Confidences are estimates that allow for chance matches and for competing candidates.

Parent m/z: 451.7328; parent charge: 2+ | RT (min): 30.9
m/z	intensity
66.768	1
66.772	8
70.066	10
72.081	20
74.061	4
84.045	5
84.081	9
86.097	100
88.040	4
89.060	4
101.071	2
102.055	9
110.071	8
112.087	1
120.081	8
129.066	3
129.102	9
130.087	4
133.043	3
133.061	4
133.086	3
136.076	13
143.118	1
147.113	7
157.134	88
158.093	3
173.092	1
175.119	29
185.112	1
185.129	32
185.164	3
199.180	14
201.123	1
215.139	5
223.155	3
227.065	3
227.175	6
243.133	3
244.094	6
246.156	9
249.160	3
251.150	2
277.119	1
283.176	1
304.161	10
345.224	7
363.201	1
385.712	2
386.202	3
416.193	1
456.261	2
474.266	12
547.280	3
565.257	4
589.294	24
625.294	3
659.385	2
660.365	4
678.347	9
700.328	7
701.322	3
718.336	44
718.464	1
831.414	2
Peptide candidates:
- ALEDEVAR (prob. 99%)
Molecular formula: C37H63N11O15; Mass error: +0.6 ppm; Matched intensity: 68%; Bonds covered: 7 of 7; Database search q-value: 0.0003; Order taken from the database: none
Assigned peaks: 72.081 immonium V, 84.045 immonium E-H2O, 86.097 immonium L/I, 88.040 immonium D, 102.055 immonium E, 112.087 immonium R-NH3, 157.134 a2, 158.093 y1-NH3, 175.119 y1, 185.129 b2, 215.139 internal LE-CO, 243.133 internal LE, 246.156 y2, 345.224 y3, 456.261 y4-H2O, 474.266 y4, 589.294 y5, 700.328 y6-H2O, 718.336 y6, 831.414 y7

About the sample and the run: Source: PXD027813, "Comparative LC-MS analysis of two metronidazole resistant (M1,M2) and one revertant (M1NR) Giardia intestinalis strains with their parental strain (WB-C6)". The specimen is from Giardia lamblia ATCC 50803. Conditions of this sample: material: trophozoite cells; medium: TYI-S-33; strain: WB-C6; genotype: parental, metronidazole sensitive. Peptides were produced with trypsin as the protease. The spectra come from Q Exactive Plus, and fragmentation was by HCD.